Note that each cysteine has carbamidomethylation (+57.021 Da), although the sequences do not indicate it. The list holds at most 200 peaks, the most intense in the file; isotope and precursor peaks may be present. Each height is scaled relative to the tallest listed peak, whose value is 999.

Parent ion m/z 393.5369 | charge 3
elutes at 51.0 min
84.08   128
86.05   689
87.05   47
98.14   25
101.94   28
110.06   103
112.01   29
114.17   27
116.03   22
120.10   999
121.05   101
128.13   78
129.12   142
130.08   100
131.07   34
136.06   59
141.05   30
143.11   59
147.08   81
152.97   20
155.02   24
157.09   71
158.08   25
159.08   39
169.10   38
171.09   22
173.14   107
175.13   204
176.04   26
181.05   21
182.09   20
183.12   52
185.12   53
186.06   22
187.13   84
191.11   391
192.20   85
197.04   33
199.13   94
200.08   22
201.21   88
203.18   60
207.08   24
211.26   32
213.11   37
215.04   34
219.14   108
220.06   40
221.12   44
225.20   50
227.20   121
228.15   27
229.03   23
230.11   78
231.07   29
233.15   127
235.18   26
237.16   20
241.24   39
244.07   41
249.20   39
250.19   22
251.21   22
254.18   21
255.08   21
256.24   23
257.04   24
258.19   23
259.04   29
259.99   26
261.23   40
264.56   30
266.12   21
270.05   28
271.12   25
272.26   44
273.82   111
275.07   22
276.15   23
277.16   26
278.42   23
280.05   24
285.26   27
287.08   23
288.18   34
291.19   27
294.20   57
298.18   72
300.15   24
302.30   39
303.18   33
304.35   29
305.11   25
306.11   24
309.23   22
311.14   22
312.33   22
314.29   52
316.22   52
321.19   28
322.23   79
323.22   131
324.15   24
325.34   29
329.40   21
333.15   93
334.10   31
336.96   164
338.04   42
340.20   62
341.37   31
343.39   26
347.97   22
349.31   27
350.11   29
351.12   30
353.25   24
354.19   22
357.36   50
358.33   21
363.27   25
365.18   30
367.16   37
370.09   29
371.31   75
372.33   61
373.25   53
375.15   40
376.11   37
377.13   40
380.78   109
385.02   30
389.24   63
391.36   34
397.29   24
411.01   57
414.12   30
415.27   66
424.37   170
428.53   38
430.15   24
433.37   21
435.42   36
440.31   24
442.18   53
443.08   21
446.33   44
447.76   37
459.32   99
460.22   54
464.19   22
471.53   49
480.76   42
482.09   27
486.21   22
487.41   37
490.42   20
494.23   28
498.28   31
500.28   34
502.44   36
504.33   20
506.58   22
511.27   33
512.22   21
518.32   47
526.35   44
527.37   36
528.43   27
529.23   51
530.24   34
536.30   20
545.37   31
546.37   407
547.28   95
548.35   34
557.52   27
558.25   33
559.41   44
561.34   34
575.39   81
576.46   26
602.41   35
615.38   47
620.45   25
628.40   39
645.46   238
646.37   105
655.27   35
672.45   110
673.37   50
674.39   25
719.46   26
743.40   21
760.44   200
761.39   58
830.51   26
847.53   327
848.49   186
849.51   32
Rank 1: AFLSDVSHFR, very strong, 99%
Elemental formula: C54H79N15O15; Calculated monoisotopic mass: 1177.5880 Da; Error: +0.7 ppm; Bond coverage: 8 of 9; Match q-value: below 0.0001; Protein match: Trichohyalin (TGRH88_044910, A0A7J6JZE7); Location: 614-623; Protein's organism: Toxoplasma gondii
Ions assigned: 86.05 (imm(L/I)); 110.06 (imm(H)); 120.10 (imm(F)); 175.13 (y_1); 191.11 (a_2); 201.21 (b_2-18); 219.14 (b_2); 273.82 (y_4^2); 322.23 (y_2); 323.22 (y_5^2); 380.78 (y_6^2); 424.37 (y_7^2); 459.32 (y_3); 546.37 (y_4); 547.28 (y_4 isotope); 645.46 (y_5); 646.37 (y_5 isotope); 760.44 (y_6); 761.39 (y_6 isotope); 847.53 (y_7); 848.49 (y_7 isotope)

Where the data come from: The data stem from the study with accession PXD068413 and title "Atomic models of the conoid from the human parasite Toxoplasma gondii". Species sampled: Toxoplasma gondii. For digestion, trypsin was used. For these measurements the instrument was Orbitrap Eclipse. Expect fragment mass errors of up to 0.5 m/z.